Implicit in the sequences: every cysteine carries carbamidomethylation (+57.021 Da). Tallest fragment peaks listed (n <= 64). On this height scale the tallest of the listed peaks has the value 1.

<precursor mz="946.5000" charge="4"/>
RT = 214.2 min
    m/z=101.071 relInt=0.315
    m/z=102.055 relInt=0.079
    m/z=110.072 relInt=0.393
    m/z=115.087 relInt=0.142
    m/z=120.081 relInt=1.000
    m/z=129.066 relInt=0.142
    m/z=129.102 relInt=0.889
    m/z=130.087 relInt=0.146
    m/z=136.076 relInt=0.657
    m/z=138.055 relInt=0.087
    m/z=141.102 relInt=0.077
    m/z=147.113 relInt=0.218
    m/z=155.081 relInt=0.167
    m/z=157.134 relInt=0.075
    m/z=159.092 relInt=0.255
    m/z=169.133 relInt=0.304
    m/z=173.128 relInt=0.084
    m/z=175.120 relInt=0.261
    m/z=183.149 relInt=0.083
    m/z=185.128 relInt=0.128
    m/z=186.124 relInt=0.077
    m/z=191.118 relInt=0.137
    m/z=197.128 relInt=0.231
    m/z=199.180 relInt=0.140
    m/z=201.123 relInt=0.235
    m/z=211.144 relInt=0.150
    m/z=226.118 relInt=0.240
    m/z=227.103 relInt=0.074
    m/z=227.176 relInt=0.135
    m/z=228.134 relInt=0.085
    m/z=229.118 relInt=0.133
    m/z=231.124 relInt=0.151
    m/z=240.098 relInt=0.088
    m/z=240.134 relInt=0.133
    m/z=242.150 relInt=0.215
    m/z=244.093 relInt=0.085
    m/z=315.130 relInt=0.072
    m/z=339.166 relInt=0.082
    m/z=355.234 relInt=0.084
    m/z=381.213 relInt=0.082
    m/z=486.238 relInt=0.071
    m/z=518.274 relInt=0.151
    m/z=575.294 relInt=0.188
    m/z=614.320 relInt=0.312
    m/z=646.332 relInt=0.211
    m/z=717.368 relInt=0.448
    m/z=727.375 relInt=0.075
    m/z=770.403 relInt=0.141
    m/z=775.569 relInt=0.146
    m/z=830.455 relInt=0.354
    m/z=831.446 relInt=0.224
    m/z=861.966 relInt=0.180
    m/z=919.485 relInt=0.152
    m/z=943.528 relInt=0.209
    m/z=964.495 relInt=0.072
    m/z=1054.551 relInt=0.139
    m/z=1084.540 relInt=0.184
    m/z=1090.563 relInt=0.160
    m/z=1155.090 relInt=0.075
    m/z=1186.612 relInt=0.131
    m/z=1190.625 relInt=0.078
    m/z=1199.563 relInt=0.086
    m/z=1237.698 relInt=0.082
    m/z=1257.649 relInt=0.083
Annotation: 147.113 (y1 +K); 381.213 (y3 +YA); 518.274 (y4 +H); 575.294 (y5 +G); 646.332 (y6 +A); 717.368 (y7 +A); 830.455 (y8 +I); 943.528 (y9 +L); 1186.612 (y11 +DQ); 1257.649 (y12 +A); 486.238 (b8++); 1084.540 (b9 +I); 1090.563 (b19++); 727.375 (b19+++); 129.102 (y1-H2O); 130.087 (y1-NH3); 201.123 (y2-NH3); 1054.551 (y10-NH3); 129.066 (int. AG); 157.134 (int. AI-CO); 185.128 (int. AI); 199.180 (int. LI-CO); 227.176 (int. LI); 228.134 (int. IN); 242.150 (int. LQ); 244.093 (int. DQ); 315.130 (int. ADQ); 355.234 (int. QLI); 101.071 (Q immonium); 102.055 (E immonium); 110.072 (H immonium); 120.081 (F immonium); 136.076 (Y immonium)
Proposed sequence: KHEDFDKAINVQEEKIAALQAFADQLIAAGHYAK
P(correct): 0.90
Molecular formula: C170H264N46O52; Bonds covered: 13 of 33; Species: Homo sapiens; Neutral mass: 3781.971 Da; Residues whose order the peaks leave open: K1-A8, N10-L19, Q20-F22, D24-Q25, Y32-A33

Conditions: The material is from Homo sapiens. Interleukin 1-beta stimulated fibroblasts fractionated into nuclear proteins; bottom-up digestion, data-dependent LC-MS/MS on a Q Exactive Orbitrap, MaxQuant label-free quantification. Experimental condition: material: fibroblast cells; treatment: interleukin 1-beta; extract: nuclear protein fraction; method: data-dependent LC-MS/MS, Q Exactive, label-free. The digesting enzyme was trypsin. MS2 fragmentation method: HCD.